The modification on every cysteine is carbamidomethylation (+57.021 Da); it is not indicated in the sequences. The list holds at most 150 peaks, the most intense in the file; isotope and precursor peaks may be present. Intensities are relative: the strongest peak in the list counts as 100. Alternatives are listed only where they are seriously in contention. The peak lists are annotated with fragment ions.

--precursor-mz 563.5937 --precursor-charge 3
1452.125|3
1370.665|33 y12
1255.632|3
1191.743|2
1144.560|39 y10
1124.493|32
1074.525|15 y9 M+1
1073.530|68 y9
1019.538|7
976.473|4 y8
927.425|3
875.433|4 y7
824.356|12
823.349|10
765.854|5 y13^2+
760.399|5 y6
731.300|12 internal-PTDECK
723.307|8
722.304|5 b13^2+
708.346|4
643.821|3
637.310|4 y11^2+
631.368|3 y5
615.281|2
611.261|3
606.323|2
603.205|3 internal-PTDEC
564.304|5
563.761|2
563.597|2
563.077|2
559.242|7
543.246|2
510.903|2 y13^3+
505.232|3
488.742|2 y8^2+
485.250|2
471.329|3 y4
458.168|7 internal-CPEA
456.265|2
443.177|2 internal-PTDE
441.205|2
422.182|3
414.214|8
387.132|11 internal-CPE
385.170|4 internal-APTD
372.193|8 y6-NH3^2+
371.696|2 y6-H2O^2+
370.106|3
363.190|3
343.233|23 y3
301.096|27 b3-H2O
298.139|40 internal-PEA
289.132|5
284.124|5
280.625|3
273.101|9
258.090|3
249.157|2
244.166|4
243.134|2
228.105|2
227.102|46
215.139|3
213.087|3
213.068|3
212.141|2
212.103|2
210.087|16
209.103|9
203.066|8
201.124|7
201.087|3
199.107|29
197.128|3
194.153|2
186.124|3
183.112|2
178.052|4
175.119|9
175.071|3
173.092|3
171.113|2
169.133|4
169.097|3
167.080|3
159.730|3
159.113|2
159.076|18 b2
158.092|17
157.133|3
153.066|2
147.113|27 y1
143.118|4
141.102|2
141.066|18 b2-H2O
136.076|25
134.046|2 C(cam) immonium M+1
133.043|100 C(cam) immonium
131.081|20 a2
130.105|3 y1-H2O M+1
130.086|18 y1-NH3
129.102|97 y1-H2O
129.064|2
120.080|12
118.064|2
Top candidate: GTCPEAPTDECKPVK - 99%
Monoisotopic mass: 1687.7546 Da | Share of listed intensity explained: 60% | Backbone bonds with an ion: 13 of 14 | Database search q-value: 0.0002 | Protein's organism: Homo sapiens | Observed mass: 1687.759 Da

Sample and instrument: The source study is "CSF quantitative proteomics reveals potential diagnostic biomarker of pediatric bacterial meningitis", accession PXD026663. In terms of species, the sample is from Homo sapiens. Sample details: material: cerebrospinal fluid. Digest: trypsin. Source instrument: Q Exactive. Where isotope peaks gave a fragment's charge, it was converted to its singly charged m/z.